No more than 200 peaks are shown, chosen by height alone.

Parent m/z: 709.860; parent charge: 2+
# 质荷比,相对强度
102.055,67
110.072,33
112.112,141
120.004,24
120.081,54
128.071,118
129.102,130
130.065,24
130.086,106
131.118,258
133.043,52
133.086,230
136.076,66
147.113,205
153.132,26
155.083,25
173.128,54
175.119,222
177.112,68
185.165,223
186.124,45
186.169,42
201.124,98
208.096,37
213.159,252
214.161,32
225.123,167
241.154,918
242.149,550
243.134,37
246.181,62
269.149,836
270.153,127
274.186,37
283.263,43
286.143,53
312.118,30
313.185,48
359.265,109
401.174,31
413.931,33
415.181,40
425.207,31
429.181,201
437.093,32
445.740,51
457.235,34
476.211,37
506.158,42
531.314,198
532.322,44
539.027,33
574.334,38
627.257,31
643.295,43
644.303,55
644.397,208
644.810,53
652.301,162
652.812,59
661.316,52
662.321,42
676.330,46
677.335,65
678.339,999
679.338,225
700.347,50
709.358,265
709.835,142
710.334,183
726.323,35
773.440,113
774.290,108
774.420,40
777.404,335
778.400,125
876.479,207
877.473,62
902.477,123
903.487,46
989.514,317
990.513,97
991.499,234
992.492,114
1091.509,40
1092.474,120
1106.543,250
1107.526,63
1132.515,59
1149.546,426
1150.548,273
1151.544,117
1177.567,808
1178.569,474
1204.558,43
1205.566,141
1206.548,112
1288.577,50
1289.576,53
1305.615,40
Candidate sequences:
* IQADDVVPC(cam)FVR	99%
Modified residues: carbamidomethylation on C9
Formula: C62H99N17O19S
Cleavages seen: 9 of 11
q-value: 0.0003
Order not fixed by the main ion series: P8-F10
Peak annotations:
- 120.081: F immonium
- 133.043: C(cam) immonium
- 175.119: y1
- 225.123: b2-NH3
- 242.149: b2
- 274.186: y2
- 313.185: b3
- 644.303: y11-H2O²⁺
- 644.810: y11-H2O²⁺ 13C
- 661.316: y5-NH3
- 662.321: y5-NH3 13C
- 678.339: y5
- 679.338: y5 13C
- 777.404: y6
- 778.400: y6 13C
- 876.479: y7
- 991.499: y8
- 1106.543: y9
- 1177.567: y10
- 1178.569: y10 13C
- 1288.577: y11-NH3
- 1289.576: y11-NH3 13C
- 1305.615: y11

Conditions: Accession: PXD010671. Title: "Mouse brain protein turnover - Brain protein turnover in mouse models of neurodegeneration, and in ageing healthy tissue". Organism(s): Mus musculus. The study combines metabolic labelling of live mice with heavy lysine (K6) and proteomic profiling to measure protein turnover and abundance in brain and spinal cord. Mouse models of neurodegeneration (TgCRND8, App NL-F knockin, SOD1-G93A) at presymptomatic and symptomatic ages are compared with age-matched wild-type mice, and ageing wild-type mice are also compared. The sample: medium: heavy lysine (13C6-lysine) diet. The digest was prepared with trypsin. Fragmentation by HCD; spectra measured on Q Exactive.